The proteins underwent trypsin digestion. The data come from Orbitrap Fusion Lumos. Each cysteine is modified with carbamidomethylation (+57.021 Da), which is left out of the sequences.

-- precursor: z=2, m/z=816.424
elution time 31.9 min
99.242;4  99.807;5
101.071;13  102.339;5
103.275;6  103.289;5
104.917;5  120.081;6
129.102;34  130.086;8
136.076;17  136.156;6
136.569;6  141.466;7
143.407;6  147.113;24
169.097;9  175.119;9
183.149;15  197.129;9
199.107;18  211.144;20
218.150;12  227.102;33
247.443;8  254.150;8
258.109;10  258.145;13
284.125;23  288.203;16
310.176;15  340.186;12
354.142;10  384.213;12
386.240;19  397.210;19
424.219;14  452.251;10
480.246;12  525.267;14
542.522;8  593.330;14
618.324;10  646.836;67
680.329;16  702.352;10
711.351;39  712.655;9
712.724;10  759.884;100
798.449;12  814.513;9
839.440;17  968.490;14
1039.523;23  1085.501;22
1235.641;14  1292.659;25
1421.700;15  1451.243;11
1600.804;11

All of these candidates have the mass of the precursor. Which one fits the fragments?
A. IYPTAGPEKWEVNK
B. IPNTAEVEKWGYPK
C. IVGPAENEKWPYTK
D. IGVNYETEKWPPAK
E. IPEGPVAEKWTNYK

E, sequence IPEGPVAEKWTNYK. Counting the matched b and y ions gives 2 for A, 5 for B, 2 for C, 3 for D and 18 for E.

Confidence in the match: 0.99
Explained peaks: 129.102 y1-18; 130.086 y1-17; 136.076 Y immonium; 147.113 y1; 183.149 a2; 197.129 internal PV; 199.107 internal PE-28; 211.144 b2; 227.102 internal PE; 254.150 internal GPV; 258.145 internal EK; 284.125 internal PEG; 310.176 y2; 340.186 b3; 397.210 b4; 424.219 y3; 452.251 b9-18^2+; 480.246 internal PEGPV; 525.267 y4; 593.330 b6; 618.324 y10^2+; 646.836 y11^2+; 702.352 y12-18^2+; 711.351 y5; 759.884 y13^2+; 839.440 y6; 968.490 y7; 1039.523 y8; 1235.641 y10; 1292.659 y11; 1421.700 y12